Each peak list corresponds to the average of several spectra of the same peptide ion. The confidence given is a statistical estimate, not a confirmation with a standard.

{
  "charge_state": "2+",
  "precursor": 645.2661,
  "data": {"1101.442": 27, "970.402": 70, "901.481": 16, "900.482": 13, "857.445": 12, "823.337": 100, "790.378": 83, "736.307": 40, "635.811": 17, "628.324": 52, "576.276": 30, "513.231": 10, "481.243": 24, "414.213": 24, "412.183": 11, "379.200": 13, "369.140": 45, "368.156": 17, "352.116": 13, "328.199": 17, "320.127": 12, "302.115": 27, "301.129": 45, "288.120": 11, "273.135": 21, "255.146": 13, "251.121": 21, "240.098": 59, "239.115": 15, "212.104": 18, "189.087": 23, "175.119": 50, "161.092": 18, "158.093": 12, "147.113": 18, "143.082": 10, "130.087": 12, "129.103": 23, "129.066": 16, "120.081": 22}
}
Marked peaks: {"175.119": "y1 +R", "576.276": "y5", "736.307": "y6 +C[+57.0215]", "823.337": "y7 +S", "970.402": "y8 +F", "1101.442": "y9 +M", "189.087": "b2 +TS", "320.127": "b3 +M", "158.093": "y1-NH3", "302.115": "b3-H2O", "161.092": "a2", "120.081": "imm(F)"}
Peptide: TSMFSC[+57.0215]GTNER
Match confidence: almost certain, 99%
Modifications: carbamidomethylation on C6
Calculated monoisotopic mass: 1288.5176 Da
Protein: Glucans biosynthesis protein D (mdoD, P40120)

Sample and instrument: The analysed material came from Escherichia coli. Precursor fragmentation: HCD.